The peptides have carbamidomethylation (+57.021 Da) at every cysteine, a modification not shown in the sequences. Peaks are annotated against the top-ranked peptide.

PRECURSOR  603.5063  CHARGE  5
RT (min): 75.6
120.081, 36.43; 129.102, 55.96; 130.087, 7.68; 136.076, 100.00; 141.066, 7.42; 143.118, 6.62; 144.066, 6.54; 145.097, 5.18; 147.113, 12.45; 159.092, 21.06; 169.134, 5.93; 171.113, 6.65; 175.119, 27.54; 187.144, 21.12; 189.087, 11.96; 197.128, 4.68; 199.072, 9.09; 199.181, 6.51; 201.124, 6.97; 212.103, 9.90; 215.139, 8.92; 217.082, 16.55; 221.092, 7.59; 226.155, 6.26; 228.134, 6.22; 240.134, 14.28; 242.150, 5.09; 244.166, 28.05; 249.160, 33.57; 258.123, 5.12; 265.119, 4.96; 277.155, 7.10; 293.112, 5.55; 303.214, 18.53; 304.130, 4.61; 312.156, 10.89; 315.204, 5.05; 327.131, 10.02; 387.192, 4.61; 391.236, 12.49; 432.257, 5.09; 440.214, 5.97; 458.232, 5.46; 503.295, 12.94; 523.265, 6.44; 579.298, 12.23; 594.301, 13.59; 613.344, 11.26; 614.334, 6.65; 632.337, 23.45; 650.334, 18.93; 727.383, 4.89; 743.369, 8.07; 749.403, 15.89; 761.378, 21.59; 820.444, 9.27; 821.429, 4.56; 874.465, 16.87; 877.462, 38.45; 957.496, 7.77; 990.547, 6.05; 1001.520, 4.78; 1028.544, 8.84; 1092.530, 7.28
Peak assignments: 175.119 = y1 +R | 303.214 = y2 +K | 432.257 = y3 +E | 503.295 = y4 +A | 632.337 = y5 +E | 761.378 = y6 +E | 874.465 = y7 +L | 1092.530 = y9 +AM(ox) | 277.155 = b2 +IY | 743.369 = y6-H2O | 957.496 = y8-CH4SO | 1028.544 = y9-CH4SO | 249.160 = a2 | 327.131 = PND internal | 440.214 = PNDL internal | 136.076 = Imm-Y | 159.092 = Imm-W
Best hit: IYGTAWEKPNDLKEYLAM(ox)LEEAEKR
Assignment confidence: 90%
PTMs: oxidation on M18 | Formula: C135H209N33O43S | Share of listed intensity explained: 39% | Cleavages seen: 9 of 24 | Organism: Treponema denticola
Probable second peptide in the scan: DTIGAVAGMFPK (2+, m/z 603.81): 147.113 = y1 | 217.082 = b2 | 244.166 = y2 | 391.236 = y3 | 579.298 = y5 | 650.334 = y6 | 749.403 = y7 | 820.444 = y8 | 877.462 = y9 | 990.547 = y10

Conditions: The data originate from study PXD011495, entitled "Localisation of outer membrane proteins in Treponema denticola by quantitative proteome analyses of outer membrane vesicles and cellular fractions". The material is from Treponema denticola ATCC 35405. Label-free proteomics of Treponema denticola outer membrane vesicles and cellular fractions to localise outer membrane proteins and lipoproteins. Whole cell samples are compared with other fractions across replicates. Sample details: strain: ATCC 35405. Proteins were cut into peptides with trypsin. Recorded with HCD fragmentation (instrument: Q Exactive).